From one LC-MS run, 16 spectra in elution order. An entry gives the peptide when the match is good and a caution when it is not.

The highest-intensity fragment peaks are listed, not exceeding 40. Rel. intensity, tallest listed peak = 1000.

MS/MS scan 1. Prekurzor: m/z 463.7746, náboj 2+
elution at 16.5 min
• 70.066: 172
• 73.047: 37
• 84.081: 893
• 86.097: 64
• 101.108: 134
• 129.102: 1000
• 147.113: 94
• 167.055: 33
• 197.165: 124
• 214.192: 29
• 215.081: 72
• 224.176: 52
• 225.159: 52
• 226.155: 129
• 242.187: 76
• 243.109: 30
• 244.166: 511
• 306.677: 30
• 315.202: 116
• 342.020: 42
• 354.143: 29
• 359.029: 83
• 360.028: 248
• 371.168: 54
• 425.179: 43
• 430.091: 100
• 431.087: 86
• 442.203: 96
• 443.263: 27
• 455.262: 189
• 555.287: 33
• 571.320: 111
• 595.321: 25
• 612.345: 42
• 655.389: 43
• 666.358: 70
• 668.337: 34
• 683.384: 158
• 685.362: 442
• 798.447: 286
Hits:
  KLNGAQAPK | 75%
Peak annotations: 147.113 y1, 244.166 y2, 315.202 y3, 443.263 y4, 571.320 y6, 685.362 y7, 798.447 y8, 242.187 b2, 612.345 b6, 306.677 b6^2, 683.384 b7, 129.102 y1-H2O, 226.155 y2-H2O, 668.337 y7-NH3, 224.176 b2-H2O, 225.159 b2-NH3, 595.321 b6-NH3, 666.358 b7-NH3, 101.108 a1, 214.192 a2, 655.389 a7, 455.262 precursor-NH3^2, 243.109 int. NGA, 371.168 int. NGAQ, 70.066 immonium P, 84.081 immonium K-NH3, 86.097 immonium L/I

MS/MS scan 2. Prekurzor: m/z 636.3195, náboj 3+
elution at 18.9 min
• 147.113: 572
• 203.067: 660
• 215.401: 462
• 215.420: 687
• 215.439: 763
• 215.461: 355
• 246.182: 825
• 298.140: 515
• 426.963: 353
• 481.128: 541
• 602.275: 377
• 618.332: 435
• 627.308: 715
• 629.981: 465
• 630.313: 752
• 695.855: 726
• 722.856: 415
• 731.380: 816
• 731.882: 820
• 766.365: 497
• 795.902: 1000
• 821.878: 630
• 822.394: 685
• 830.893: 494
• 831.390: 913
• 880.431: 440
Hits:
  DSIEAHRQHEAEKEVK selected as M+1 | 99%
Share of listed intensity explained: 71% | Residues the ladder does not order: D1-S2, H6-E10, A11-K13
Peak annotations: 147.113 y1, 246.182 y2, 695.855 y11^2, 731.380 y12^2, 795.902 y13^2, 203.067 b2, 602.275 b10^2, 766.365 b13^2, 830.893 b14^2, 880.431 b15^2, 618.332 y10-H2O^2, 722.856 y12-NH3^2, 298.140 b3-H2O, 821.878 b14-H2O^2, 629.981 precursor-H2O^3, 630.313 precursor-NH3^3, 731.882 y12^2 13C, 831.390 b14^2 13C

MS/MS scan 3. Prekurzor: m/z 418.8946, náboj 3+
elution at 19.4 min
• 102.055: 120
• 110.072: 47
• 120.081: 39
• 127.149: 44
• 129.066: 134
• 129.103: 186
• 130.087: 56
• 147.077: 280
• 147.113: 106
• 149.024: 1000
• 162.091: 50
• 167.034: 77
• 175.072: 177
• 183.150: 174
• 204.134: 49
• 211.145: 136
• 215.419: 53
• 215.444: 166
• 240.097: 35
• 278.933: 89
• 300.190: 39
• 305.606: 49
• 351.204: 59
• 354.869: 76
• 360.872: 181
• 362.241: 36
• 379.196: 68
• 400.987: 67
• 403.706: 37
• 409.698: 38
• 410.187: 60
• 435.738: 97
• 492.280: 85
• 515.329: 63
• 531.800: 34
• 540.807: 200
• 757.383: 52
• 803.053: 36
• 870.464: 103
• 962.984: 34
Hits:
  SSPILHEESKK | 99%
Mass error: +0.3 ppm | Share of listed intensity explained: 41% | Residues the ladder does not order: H6-E8, S9-K10
Peak annotations: 147.113 y1, 362.241 y3, 757.383 y6, 379.196 y6^2, 870.464 y7, 435.738 y7^2, 492.280 y8^2, 540.807 y9^2, 360.872 y9^3, 175.072 b2, 129.103 y1-H2O, 130.087 y1-NH3, 531.800 y9-H2O^2, 147.077 a2, 102.055 immonium E, 110.072 immonium H

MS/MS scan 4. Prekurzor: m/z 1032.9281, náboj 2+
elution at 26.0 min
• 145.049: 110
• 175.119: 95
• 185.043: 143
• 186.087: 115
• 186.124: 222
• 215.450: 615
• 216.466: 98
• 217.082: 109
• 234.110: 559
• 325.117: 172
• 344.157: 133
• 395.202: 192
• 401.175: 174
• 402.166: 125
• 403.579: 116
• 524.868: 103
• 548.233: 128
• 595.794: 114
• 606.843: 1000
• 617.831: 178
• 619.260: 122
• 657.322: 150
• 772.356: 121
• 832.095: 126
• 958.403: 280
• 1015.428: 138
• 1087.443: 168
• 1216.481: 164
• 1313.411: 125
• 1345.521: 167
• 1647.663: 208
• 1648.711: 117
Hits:
  NVKGEEDADEEETAEGQTN | 99%
Mass error: +0.6 ppm | Share of listed intensity explained: 43% | Residues the ladder does not order: N1-E6, A8-D9, E15-Q17, T18-N19
Peak annotations: 234.110 y2, 548.233 y5, 619.260 y6, 657.322 b6, 772.356 b7, 958.403 b9, 1087.443 b10, 1216.481 b11, 1345.521 b12, 217.082 y2-NH3, 344.157 y3-H2O, 401.175 y4-H2O, 402.166 y4-NH3, 186.124 a2, 186.087 int. GQ

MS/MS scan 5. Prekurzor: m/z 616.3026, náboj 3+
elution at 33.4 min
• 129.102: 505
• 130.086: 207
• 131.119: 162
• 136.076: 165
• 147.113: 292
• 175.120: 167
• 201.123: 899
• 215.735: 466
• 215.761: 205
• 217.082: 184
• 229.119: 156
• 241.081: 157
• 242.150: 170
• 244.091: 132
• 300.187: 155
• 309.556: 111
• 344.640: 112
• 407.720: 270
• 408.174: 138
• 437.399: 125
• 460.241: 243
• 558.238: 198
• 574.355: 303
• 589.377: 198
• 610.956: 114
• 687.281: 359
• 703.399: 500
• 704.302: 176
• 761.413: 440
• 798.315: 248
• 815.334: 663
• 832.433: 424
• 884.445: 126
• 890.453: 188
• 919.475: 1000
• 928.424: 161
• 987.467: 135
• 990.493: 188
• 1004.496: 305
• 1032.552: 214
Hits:
  [Acetyl]-KEEEEQLSEEDAKLK | 60%
Peak annotations: 147.113 y1, 574.355 y5, 703.399 y6, 832.433 y7, 919.475 y8, 460.241 y8^2, 1032.552 y9, 558.238 b4, 687.281 b5, 815.334 b6, 408.174 b6^2, 928.424 b7, 129.102 y1-H2O, 130.086 y1-NH3, 407.720 y7-H2O^2, 798.315 b6-NH3, 201.123 int. LS, 217.082 int. SE, 242.150 int. QL

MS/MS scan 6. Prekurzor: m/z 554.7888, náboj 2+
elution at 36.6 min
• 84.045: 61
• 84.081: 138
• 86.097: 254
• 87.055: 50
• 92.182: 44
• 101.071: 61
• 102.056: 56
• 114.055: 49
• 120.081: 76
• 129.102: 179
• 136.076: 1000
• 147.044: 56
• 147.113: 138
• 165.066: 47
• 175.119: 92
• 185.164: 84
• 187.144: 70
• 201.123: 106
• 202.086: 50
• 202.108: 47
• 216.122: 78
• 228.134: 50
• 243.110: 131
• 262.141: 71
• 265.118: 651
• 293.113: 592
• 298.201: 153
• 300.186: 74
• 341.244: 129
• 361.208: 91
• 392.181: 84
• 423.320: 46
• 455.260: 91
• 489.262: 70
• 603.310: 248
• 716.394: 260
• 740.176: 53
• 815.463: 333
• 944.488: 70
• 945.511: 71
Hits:
  YEVINQVDK selected as M+1 | 99%
Share of listed intensity explained: 77% | Residues the ladder does not order: Y1-E2
Peak annotations: 147.113 y1, 262.141 y2, 361.208 y3, 489.262 y4, 603.310 y5, 716.394 y6, 815.463 y7, 293.113 b2, 392.181 b3, 129.102 y1-H2O, 265.118 a2, 228.134 int. IN, 243.110 int. NQ, 455.260 int. VINQ, 84.045 immonium E-H2O, 84.081 immonium K-NH3, 86.097 immonium L/I, 87.055 immonium N, 101.071 immonium Q, 102.056 immonium E, 136.076 immonium Y

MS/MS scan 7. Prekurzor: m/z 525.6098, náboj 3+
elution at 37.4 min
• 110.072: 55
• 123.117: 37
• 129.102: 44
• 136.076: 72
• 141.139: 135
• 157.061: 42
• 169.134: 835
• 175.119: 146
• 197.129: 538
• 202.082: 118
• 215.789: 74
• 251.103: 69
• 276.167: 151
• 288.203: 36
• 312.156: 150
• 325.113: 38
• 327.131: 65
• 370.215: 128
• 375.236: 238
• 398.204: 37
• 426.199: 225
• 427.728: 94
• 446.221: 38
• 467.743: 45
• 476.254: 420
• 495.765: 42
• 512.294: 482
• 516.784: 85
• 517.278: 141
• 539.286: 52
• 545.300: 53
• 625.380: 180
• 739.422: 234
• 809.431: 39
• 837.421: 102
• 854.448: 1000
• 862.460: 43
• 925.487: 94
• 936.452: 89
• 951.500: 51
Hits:
  SNANVVQETLKDTR | 80%
Peak annotations: 175.119 y1, 276.167 y2, 862.460 y7, 495.765 y8^2, 545.300 y9^2, 202.082 b2

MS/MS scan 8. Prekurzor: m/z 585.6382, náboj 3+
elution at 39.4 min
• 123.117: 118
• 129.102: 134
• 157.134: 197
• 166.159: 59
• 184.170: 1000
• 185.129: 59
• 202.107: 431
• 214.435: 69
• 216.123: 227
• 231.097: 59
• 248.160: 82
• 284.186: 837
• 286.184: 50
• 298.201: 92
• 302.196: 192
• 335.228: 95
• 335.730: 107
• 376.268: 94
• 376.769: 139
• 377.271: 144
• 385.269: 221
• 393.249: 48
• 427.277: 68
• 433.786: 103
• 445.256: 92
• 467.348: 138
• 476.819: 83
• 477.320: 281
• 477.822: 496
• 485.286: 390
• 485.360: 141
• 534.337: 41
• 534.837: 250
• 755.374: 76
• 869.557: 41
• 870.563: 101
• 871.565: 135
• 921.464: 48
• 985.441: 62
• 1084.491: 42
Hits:
  KVETVIDFDTSRDTK selected as M+1 | 50%
Peak annotations: 248.160 y2, 1084.491 y9, 129.102 y1-H2O

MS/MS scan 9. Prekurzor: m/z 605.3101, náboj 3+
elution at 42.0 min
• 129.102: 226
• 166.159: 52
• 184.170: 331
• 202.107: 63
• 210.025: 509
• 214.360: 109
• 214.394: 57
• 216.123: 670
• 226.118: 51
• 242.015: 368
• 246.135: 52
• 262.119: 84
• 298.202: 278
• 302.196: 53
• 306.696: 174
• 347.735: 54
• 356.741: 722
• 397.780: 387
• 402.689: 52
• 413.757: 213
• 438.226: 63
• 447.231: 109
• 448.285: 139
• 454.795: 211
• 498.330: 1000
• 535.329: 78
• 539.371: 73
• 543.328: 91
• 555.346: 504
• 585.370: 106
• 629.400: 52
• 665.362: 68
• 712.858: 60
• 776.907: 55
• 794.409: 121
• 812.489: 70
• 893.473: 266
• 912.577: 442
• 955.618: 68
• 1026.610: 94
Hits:
  FNKPSM[Oxidation]TVVENFKEK | 90%
Mass error: +0.2 ppm | Share of listed intensity explained: 11% | Residues the ladder does not order: F1-N2, P4-V8, N11-K15
Peak annotations: 665.362 y5, 794.409 y6, 893.473 y7, 712.858 y12^2, 776.907 y13^2, 262.119 b2, 129.102 y1-H2O, 402.689 b7-H2O^2

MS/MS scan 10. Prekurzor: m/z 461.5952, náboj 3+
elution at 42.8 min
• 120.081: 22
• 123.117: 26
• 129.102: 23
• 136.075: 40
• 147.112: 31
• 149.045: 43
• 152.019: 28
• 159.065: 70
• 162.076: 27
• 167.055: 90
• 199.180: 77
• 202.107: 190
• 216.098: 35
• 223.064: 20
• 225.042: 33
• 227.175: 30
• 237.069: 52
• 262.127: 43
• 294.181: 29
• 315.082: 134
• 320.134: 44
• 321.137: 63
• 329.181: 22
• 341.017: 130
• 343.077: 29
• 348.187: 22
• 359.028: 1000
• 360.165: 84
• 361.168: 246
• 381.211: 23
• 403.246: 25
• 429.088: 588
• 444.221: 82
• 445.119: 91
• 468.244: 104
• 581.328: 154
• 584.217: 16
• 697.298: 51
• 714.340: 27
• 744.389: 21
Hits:
  IITNLIETEHAK selected as M+1 | 30%
Peak annotations: 147.112 y1, 714.340 y6, 227.175 b2, 129.102 y1-H2O, 199.180 a2

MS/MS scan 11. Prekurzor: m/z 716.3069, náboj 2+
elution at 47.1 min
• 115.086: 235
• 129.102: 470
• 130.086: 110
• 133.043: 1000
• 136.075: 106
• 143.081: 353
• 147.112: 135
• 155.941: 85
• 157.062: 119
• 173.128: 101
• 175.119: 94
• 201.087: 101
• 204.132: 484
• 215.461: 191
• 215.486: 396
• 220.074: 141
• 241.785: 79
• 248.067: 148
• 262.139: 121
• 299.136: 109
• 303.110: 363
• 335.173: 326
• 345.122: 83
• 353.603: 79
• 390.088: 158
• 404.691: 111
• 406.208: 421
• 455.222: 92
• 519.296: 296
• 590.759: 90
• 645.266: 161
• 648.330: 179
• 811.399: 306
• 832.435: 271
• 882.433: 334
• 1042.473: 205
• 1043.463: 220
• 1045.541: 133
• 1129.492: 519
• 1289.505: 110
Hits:
  AAC[Carbamidomethyl]SC[Carbamidomethyl]AYELAMGK | 99%
Mass error: +0.0 ppm | Share of listed intensity explained: 70% | Residues the ladder does not order: none
Peak annotations: 147.112 y1, 204.132 y2, 335.173 y3, 406.208 y4, 519.296 y5, 648.330 y6, 811.399 y7, 882.433 y8, 1042.473 y9, 1129.492 y10, 645.266 y11^2, 143.081 b2, 303.110 b3, 129.102 y1-H2O, 130.086 y1-NH3, 115.086 a2, 220.074 int. C[Carbamidomethyl]S-CO, 248.067 int. C[Carbamidomethyl]S, 133.043 immonium C(cam), 136.075 immonium Y

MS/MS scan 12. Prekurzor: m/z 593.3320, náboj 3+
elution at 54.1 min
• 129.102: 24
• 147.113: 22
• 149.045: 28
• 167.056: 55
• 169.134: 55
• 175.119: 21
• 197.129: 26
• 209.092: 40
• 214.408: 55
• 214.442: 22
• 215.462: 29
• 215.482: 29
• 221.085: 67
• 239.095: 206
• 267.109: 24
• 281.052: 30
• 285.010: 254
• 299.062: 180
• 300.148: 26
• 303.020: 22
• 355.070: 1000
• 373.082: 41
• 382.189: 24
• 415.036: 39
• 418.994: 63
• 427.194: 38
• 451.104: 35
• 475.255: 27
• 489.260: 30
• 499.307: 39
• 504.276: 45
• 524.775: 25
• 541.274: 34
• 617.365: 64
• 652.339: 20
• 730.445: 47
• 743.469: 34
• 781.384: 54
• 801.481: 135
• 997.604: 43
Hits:
  [Delta:H(2)C(2)]-DREPKEPVALIETVR | 70%
Peak annotations: 175.119 y1, 504.276 y4, 617.365 y5, 730.445 y6, 801.481 y7, 997.604 y9, 499.307 y9^2, 427.194 b3, 652.339 b5, 781.384 b6, 489.260 b8^2, 524.775 b9^2, 382.189 b6-H2O^2

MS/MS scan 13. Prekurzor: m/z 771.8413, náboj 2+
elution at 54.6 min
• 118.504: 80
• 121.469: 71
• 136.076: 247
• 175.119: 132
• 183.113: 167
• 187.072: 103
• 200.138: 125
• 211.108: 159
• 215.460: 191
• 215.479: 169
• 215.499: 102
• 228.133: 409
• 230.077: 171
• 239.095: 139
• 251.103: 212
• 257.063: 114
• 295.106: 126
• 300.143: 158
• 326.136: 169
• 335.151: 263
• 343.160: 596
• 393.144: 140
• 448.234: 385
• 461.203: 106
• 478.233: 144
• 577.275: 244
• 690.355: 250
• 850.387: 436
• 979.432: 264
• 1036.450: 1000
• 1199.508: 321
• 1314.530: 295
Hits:
  LNDYGEC[Carbamidomethyl]LEIC[Carbamidomethyl]R selected as M+1 | 99%
Share of listed intensity explained: 74% | Residues the ladder does not order: L1-N2
Peak annotations: 175.119 y1, 335.151 y2, 448.234 y3, 577.275 y4, 690.355 y5, 850.387 y6, 979.432 y7, 1036.450 y8, 1199.508 y9, 1314.530 y10, 228.133 b2, 343.160 b3, 211.108 b2-NH3, 326.136 b3-NH3, 200.138 a2, 187.072 int. GE, 230.077 int. ND, 136.076 immonium Y

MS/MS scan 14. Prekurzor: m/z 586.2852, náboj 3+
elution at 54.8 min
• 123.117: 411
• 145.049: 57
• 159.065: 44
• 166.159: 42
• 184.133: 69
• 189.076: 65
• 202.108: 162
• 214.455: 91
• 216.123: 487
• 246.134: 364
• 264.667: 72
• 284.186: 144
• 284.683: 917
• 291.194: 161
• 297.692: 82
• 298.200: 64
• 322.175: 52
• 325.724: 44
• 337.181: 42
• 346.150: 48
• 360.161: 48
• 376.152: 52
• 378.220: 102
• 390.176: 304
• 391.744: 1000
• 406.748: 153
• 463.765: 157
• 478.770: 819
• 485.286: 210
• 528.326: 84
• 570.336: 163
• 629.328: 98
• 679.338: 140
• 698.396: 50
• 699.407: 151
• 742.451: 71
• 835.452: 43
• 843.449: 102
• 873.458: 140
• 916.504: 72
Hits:
  GDLNPYDFHQPLANR | 85%
Mass error: +0.5 ppm | Share of listed intensity explained: 5% | Residues the ladder does not order: G1-N4, P5-F8, P11-R15
Peak annotations: 570.336 y5, 698.396 y6, 835.452 y7, 679.338 y11^2

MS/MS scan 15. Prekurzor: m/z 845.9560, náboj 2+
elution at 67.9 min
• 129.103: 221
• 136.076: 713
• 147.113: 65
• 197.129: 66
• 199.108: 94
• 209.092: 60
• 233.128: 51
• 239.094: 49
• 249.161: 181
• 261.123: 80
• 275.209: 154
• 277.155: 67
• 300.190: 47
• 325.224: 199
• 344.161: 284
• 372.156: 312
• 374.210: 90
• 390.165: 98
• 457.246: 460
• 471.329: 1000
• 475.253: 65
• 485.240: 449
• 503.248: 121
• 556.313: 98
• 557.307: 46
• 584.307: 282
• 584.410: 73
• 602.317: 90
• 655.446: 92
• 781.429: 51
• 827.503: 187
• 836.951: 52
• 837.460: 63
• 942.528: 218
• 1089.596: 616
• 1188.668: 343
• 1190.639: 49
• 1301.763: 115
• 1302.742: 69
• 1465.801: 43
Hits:
  EPYLVFDGDAIPVKK | 99%
Mass error: -0.2 ppm | Share of listed intensity explained: 85% | Residues the ladder does not order: P2-Y3, G8-D9, P12-V13
Peak annotations: 147.113 y1, 275.209 y2, 471.329 y4, 584.410 y5, 655.446 y6, 827.503 y8, 942.528 y9, 1089.596 y10, 1188.668 y11, 1301.763 y12, 781.429 y14^2, 390.165 b3, 503.248 b4, 602.317 b5, 129.103 y1-H2O, 209.092 b2-H2O, 372.156 b3-H2O, 485.240 b4-H2O, 584.307 b5-H2O, 199.108 a2, 475.253 a4, 836.951 precursor-H2O^2, 197.129 int. PV, 233.128 int. PY-CO, 249.161 int. YL-CO, 261.123 int. PY, 277.155 int. YL, 325.224 int. PVK, 374.210 int. PYL, 136.076 immonium Y, 837.460 precursor-H2O^2 13C

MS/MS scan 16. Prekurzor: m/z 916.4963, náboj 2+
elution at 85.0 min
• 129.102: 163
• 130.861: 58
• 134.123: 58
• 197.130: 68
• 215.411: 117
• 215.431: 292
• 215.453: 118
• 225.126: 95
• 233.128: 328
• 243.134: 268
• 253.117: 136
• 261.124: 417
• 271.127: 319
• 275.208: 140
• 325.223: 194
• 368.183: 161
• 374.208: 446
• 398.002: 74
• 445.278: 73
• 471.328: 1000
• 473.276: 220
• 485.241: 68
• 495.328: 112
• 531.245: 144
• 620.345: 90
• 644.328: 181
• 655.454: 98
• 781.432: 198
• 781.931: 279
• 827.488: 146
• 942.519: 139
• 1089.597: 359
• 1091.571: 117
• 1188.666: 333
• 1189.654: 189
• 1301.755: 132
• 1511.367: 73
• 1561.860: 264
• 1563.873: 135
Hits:
  [Acetyl]-VEPYLVFDGDAIPVKK | 85%
Mass error: +0.7 ppm | Share of listed intensity explained: 80% | Residues the ladder does not order: V1-E2, G9-D10, A11-I12, P13-V14
Peak annotations: 275.208 y2, 471.328 y4, 655.454 y6, 827.488 y8, 942.519 y9, 1089.597 y10, 1188.666 y11, 1301.755 y12, 1561.860 y14, 781.432 y14^2, 271.127 b2, 368.183 b3, 531.245 b4, 644.328 b5, 129.102 y1-H2O, 253.117 b2-H2O, 243.134 a2, 197.130 int. PV, 233.128 int. PY-CO, 261.124 int. PY, 325.223 int. PVK, 374.208 int. PYL, 473.276 int. PYLV, 620.345 int. PYLVF, 781.931 y14^2 13C

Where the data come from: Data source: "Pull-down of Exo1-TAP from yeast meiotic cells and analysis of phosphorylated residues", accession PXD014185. Species of origin: Saccharomyces cerevisiae. Enzyme: trypsin. The peptide ions were fragmented by HCD; the mass spectrometer was Q Exactive HF-X.